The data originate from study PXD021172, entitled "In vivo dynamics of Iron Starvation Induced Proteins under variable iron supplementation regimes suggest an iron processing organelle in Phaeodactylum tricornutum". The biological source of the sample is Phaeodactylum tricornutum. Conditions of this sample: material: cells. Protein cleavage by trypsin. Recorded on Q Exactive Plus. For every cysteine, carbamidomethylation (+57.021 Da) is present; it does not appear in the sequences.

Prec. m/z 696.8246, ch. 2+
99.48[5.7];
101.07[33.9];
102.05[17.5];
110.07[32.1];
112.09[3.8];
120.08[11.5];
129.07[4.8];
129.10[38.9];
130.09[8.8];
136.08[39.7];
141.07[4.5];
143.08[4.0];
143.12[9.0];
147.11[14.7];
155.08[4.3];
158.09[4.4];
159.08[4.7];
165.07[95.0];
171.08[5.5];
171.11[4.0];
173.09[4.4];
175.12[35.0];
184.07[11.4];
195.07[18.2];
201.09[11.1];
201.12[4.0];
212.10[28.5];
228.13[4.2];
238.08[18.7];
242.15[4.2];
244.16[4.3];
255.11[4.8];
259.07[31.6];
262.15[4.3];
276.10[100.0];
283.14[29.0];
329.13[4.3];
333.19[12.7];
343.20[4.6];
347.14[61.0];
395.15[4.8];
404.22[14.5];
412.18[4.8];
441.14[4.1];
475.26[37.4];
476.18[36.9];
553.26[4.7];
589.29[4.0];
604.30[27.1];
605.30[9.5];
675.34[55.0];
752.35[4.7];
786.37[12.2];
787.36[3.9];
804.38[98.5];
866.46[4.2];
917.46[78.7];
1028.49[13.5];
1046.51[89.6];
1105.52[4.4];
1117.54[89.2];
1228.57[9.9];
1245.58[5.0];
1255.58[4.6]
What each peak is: 101.07 [imm(Q)]; 102.05 [imm(E)]; 112.09 [imm(R-NH3)]; 141.07 [int AS-H2O]; 143.08 [int AA]; 158.09 [y1-NH3]; 159.08 [int AS]; 173.09 [int AE-CO]; 175.12 [y1]; 201.09 [int AE]; 212.10 [b2-CH4SO]; 259.07 [b2-NH3]; 262.15 [y2]; 276.10 [b2]; 283.14 [b3-CH4SO]; 329.13 [b3-H2O]; 333.19 [y3]; 347.14 [b3]; 404.22 [y4]; 412.18 [b4-CH4SO]; 475.26 [y5]; 476.18 [b4]; 604.30 [y6]; 675.34 [y7]; 786.37 [y8-H2O]; 787.36 [y8-NH3]; 804.38 [y8]; 917.46 [y9]; 1028.49 [y10-H2O]; 1046.51 [y10]; 1117.54 [y11]; 1228.57 [y12-NH3]
Candidates, best first:
  M[Oxidation]QAEIEAEAAASR 99%
Modifications: oxidation on M1
Error: -0.3 ppm
Matched intensity: 71%
Bonds covered: 11 of 12
Organism: Phaeodactylum tricornutum
Neutral mass: 1391.635 Da